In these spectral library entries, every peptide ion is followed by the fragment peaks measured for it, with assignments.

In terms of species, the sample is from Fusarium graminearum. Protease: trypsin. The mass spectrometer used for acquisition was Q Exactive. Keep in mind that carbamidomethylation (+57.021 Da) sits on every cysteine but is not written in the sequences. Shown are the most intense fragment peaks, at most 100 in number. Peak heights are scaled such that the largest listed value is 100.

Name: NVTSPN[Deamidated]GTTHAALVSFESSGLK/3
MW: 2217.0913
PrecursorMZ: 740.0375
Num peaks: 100
169.098 15
171.077 6 int(TS-H2O)
186.124 100 a2
189.087 2 int(TS)
197.093 4 b2-NH3
200.103 4
214.119 33 b2
246.182 3
256.130 3
260.198 3 y2
270.145 2
280.128 3
297.156 10 b3-H2O
298.138 4 b3-NH3
315.167 8 b3
317.218 6 y3
364.152 2 int(SFE)
376.173 2
384.188 6 b4-H2O
385.178 2
404.254 6 y4
413.165 3
432.714 3
454.193 3
468.223 2
472.204 2 int(PN[Deamidated]GTT)
491.284 14 y5
516.760 2
539.262 3
581.273 2
591.251 3
606.646 2
609.263 5 int(PN[Deamidated]GTTH)
620.327 7 y6
635.835 36
652.330 2
654.287 2
673.366 5 y13++
673.864 5 y13++ isotope
680.301 6
699.360 6
707.331 2
751.324 6
767.394 9 y7
770.359 2
779.354 3
794.423 3
797.348 2
802.921 17 y16++
804.466 3
828.414 2
836.421 3 y8-H2O
851.434 3 y17-H2O++
854.427 29 y8
860.433 15 y17++
860.935 20 y17++ isotope
862.424 10
864.420 8 b17++
868.381 3
884.433 2
885.435 2
891.457 4
899.955 11 y18-H2O++
900.457 14 y18-H2O++ isotope
908.961 63 y18++
909.461 84 y18++ isotope
935.470 3
939.417 2
943.470 3 y19-H2O++
943.974 4 y19-H2O++ isotope
952.474 11 y19++
953.493 23 y9
963.492 7
972.475 3
985.494 4
993.989 3 y20-H2O++
994.497 6 y20-NH3++
997.496 3
1003.001 14 y20++
1003.502 27 y20++ isotope
1025.487 9
1032.507 4
1048.585 3
1049.030 3
1049.573 2
1050.518 4
1052.510 3
1066.584 13 y10
1096.568 4
1124.552 6
1137.618 22 y11
1151.569 3
1179.566 5
1208.655 19 y12
1327.658 2
1345.715 10 y13
1446.777 4 y14
1447.773 4 y14 isotope
1719.857 4 y17
1720.863 4 y17 isotope
Probability correct: 99%